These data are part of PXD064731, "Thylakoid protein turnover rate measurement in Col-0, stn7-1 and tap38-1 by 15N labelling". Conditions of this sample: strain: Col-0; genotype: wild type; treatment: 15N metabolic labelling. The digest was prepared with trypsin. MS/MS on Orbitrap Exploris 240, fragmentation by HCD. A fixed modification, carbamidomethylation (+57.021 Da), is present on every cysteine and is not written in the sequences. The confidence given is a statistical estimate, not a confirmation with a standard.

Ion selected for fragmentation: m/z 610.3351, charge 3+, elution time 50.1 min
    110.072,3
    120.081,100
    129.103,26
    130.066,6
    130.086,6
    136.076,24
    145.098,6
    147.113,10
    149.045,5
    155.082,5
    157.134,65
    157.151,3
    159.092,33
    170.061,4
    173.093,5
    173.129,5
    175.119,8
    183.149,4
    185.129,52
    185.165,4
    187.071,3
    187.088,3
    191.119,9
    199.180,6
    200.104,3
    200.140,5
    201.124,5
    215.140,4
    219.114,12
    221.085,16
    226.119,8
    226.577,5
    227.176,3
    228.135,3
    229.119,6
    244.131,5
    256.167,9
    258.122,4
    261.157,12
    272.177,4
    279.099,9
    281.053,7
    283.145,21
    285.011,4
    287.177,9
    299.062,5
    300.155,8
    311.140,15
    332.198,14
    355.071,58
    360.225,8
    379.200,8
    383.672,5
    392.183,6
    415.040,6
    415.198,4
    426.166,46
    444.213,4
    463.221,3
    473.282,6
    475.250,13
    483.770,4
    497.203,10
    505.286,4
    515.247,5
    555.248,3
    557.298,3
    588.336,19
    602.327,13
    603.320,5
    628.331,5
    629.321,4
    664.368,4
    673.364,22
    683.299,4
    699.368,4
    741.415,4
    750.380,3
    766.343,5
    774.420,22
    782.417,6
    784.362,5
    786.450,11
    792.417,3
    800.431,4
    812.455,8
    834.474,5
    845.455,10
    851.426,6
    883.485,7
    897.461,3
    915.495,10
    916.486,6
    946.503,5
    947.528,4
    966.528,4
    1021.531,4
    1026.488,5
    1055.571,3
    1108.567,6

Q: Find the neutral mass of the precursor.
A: The m/z less the proton mass (1.00728), all multiplied by 3, is 1827.983 Da.

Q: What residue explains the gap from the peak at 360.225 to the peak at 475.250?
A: That is a gap of 115.025, so it matches aspartate (D) (residue mass 115.027).

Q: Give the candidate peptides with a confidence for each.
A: AIALKDEAATAWLDVNK
Match confidence: almost certain

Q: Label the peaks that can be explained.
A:
129.103 y1-H2O
130.086 y1-NH3
147.113 y1
157.134 a2
159.092 immonium W
185.129 b2
244.131 y2-NH3
256.167 b3
261.157 y2
360.225 y3
379.200 y6-NH3^2+
415.198 WLD internal
444.213 KDEA internal
475.250 y4
483.770 b10-H2O^2+
588.336 y5
741.415 b7
774.420 y6
812.455 b8
845.455 y7
883.485 b9
946.503 y8
966.528 b10-H2O
1055.571 b11

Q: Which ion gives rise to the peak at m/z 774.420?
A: m/z 774.420 represents y6, namely the last 6 residues (WLDVNK), charge 1+.

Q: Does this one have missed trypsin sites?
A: Number missed: 1, directly after K5.

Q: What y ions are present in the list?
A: y1, y2, y3, y4, y5, y6, y7 and y8.